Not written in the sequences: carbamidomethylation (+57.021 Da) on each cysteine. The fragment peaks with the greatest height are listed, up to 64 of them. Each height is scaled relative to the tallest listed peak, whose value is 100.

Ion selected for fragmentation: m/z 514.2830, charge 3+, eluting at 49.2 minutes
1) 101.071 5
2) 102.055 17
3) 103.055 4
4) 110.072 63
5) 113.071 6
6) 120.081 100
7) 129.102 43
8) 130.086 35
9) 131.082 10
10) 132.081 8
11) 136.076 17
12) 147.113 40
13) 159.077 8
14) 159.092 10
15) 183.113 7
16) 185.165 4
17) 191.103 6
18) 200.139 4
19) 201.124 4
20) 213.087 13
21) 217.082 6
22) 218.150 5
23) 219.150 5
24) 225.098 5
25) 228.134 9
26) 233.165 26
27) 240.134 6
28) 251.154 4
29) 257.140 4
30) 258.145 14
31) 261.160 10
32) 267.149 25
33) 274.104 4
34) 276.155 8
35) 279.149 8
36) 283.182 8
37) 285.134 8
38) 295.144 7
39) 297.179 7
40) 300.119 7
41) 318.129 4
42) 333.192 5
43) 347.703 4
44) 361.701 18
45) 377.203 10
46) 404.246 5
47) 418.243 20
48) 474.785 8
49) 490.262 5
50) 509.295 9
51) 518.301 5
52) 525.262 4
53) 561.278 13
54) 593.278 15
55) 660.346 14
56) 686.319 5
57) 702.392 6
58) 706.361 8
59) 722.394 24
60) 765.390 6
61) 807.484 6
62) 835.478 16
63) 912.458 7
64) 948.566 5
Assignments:
147.113  y1
276.155  y2
377.203  y3
593.278  y5
706.361  y6
702.392  y12++
225.098  b2
191.103  b3++
297.179  b5++
722.394  b6
361.701  b6++
835.478  b7
418.243  b7++
948.566  b8
474.785  b8++
518.301  b9++
129.102  y1-H2O
130.086  y1-NH3
258.145  y2-H2O
509.295  b9-H2O++
807.484  a7
183.113  internal LS-H2O
201.124  internal LS
217.082  internal SE
300.119  internal SET-H2O
318.129  internal SET
102.055  immonium E
110.072  immonium H
Best candidate: HSRIVELLSETEK (high, 99%)
Molecular formula: C66H113N19O23; Error: +1.0 ppm; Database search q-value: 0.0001; Protein match: A-kinase anchor protein 9 (Akap9, Q70FJ1); Location: 3247-3259; Protein's organism: Mus musculus; Measured neutral mass: 1539.827 Da

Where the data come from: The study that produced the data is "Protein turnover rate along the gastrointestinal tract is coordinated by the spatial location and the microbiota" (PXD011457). Sample: Mus musculus. Conditions of this sample: fraction: SAX fraction pH 3. The enzyme used for digestion was trypsin. The data were collected using HCD fragmentation.